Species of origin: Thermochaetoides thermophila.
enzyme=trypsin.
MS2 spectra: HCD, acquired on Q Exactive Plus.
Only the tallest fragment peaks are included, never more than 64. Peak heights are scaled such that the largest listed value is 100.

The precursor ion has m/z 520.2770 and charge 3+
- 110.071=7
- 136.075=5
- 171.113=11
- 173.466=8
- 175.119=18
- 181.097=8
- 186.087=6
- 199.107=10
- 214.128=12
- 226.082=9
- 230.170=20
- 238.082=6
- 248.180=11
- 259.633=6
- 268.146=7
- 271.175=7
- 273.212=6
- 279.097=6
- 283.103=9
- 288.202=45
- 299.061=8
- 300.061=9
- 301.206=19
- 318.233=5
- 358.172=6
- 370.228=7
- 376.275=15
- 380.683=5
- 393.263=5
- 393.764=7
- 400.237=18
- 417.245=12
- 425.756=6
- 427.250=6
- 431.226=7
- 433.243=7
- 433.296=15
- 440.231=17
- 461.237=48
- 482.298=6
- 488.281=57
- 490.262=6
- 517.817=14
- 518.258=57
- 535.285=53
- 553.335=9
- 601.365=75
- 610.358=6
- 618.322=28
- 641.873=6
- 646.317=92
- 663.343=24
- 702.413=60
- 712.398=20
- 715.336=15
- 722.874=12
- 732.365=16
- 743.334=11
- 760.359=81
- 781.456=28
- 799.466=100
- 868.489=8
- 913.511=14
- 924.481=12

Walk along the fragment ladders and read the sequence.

The precursor m/z of 520.2770 at charge 3+ translates to a neutral mass of 1557.809 Da.

The y-ion series, read from the C-terminus, with a start of 19.018 (water plus a proton):
y1 175.119: +156.101 = R
y2 288.202: +113.083 = L/I
y3 417.245: +129.043 = E
y4 488.281: +71.036 = A
y5 601.365: +113.084 = L/I
y6 702.413: +101.048 = T
y7 799.466: +97.053 = P
y8 913.511: +114.045 = N
Last y ion to MH+: 645.31 = a gap of unknown composition

b ladder, starting at 1.007 for a proton, read from the N-terminus:
b1 301.206: +300.199 = A with the terminal +229.16
b2 461.237: +160.031 = C(+57.02)
b3 518.258: +57.021 = G
b4 646.317: +128.059 = Q
b5 760.359: +114.042 = N

Calculated mass 1557.814 Da; matched peptide (+229.16)-AC(+57.02)GQNPTLAEIR. The mass differences alone cannot distinguish L from I.

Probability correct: 99%
Ion assignments: y7 (799.466), b4 (646.317), b5 (760.359), y5 (601.365), y6 (702.413), y4 (488.281), b3 (518.258), b2 (461.237), y2 (288.202), y7-H2O (781.456), a4 (618.322), intact tag (230.170), b1 (301.206), y1 (175.119), y7++ (400.237), a5 (732.365), y8 (913.511), y3 (417.245), int. PT-CO (171.113), b5-NH3 (743.334), int. PT (199.107), int. PT-H2O (181.097), y2-NH3 (271.175), a2 (433.243), a1 (273.212), a3 (490.262), int. GQ (186.087)